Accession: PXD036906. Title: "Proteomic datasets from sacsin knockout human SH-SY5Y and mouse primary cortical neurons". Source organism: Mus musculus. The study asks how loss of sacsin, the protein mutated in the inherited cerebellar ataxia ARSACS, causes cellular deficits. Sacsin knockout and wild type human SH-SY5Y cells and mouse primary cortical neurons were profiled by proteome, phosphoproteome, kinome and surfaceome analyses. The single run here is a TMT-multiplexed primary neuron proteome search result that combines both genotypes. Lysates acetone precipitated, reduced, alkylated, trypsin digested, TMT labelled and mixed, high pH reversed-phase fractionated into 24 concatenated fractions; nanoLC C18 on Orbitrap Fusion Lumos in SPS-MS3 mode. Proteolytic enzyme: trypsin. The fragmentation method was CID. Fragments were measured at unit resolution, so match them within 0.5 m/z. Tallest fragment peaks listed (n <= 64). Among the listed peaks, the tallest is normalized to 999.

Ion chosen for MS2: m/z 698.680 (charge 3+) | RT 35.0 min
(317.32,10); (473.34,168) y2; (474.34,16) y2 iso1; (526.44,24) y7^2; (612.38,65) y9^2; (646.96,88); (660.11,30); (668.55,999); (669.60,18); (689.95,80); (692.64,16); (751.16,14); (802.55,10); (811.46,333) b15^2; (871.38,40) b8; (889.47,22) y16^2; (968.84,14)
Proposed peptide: [+229.1629]-SPGGGGNDGDRGSYDPK[+229.1629] (prob. 90%)
Modifications: a TMT 6/10/11-plex tag on the N-terminus and a TMT 6/10/11-plex tag on K17; Formula: C81[13C]8H138N24[15N]2O32; Cleavages seen: 4 of 16; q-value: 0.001; Precursor neutral mass: 2093.018 Da; Order not fixed by the main ion series: P2-D8, G9-D10, R11-D15, P16-K17